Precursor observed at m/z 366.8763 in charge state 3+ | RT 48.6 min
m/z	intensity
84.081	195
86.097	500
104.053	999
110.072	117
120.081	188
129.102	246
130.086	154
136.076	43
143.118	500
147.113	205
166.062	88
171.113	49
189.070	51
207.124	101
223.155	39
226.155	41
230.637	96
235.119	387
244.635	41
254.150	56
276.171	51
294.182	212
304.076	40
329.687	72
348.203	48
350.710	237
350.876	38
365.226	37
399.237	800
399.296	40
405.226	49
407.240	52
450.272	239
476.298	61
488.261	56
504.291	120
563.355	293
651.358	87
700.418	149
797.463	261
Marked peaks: 147.113 = y1 +K, 294.182 = y2 +F, 450.272 = y4 +GV, 563.355 = y5 +I, 700.418 = y6 +H, 350.710 = y6²⁺, 797.463 = y7 +P, 399.237 = y7²⁺, 189.070 = b2 +MG, 129.102 = y1-H2O, 130.086 = y1-NH3, 276.171 = y2-H2O, 143.118 = int. GI-CO, 171.113 = int. GI, 207.124 = int. PH-CO, 235.119 = int. PH, 348.203 = int. IPH, 405.226 = int. GIPH, 407.240 = int. HIGV, 504.291 = int. PHIGV, 651.358 = int. PHIGVF, 84.081 = imm. K-NH3, 86.097 = imm. L/I, 104.053 = imm. M, 110.072 = imm. H, 120.081 = imm. F
Top hit: MGIPHIGVFK
ID confidence: 99%
Alternatives: n/a
Mods: none
Precursor mass error: +1.4 ppm
Bonds covered: 7 of 9
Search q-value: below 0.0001

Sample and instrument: This sample is of Maribacter sp. MAR_2009_72 origin. Cells pelleted, bead-beating lysis, short SDS-PAGE run, in-gel trypsin digestion, C18 desalting; EASY-nLC 1200 with self-packed C18 column, 85 min gradient, Q Exactive HF data-dependent top 15 acquisition, label-free quantification. Sample conditions: strain: MAR_2009_72 (DSM 29384); material: cells; medium: HaHa_100V with 0.3 g/L casamino acids; treatment: galactose; dose: 2 g/L; time: harvest at OD600 0.25. The proteins had been digested by trypsin. The instrument was Q Exactive HF, and the fragmentation method was HCD.